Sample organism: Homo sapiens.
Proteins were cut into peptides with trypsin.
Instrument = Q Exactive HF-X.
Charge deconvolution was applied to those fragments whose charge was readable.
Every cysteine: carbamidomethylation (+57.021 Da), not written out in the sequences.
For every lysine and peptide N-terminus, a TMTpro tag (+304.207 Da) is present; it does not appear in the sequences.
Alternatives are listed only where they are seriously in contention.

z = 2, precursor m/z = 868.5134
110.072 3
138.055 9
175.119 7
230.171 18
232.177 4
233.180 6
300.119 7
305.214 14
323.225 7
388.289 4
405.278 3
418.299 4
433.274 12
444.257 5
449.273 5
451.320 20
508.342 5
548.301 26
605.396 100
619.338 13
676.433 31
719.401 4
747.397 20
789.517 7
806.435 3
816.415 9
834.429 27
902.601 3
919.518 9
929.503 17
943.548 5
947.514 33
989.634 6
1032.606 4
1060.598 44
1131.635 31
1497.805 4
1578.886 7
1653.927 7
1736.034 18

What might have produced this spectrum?
QDAQSLLAPGK
Probability correct: 0.99

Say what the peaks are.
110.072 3 unassigned
138.055 9 unassigned
175.119 7 unassigned
230.171 18 unassigned
232.177 4 unassigned
233.180 6 unassigned
300.119 7 unassigned
305.214 14 whole tag
323.225 7 unassigned
388.289 4 unassigned
405.278 3 a1+
418.299 4 unassigned
433.274 12 b1+
444.257 5 unassigned
449.273 5 unassigned
451.320 20 y1+
508.342 5 y2+
548.301 26 b2+
605.396 100 y3+
619.338 13 b3+
676.433 31 y4+
719.401 4 a4+
747.397 20 b4+
789.517 7 y5+
806.435 3 a5+
816.415 9 b5-H2O+
834.429 27 b5+
902.601 3 y6+
919.518 9 a6+
929.503 17 b6-H2O+
943.548 5 unassigned
947.514 33 b6+
989.634 6 y7+
1032.606 4 a7+
1060.598 44 b7+
1131.635 31 b8+
1497.805 4 unassigned
1578.886 7 unassigned
1653.927 7 unassigned
1736.034 18 precursor+

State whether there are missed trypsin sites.
The peptide contains none.

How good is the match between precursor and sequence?
Theory gives m/z 868.5135; the error is then -0.2 ppm.

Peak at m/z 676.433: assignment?
You are looking at y4+ at m/z 676.433, which corresponds to the last 4 residues (APGK), charge 1+.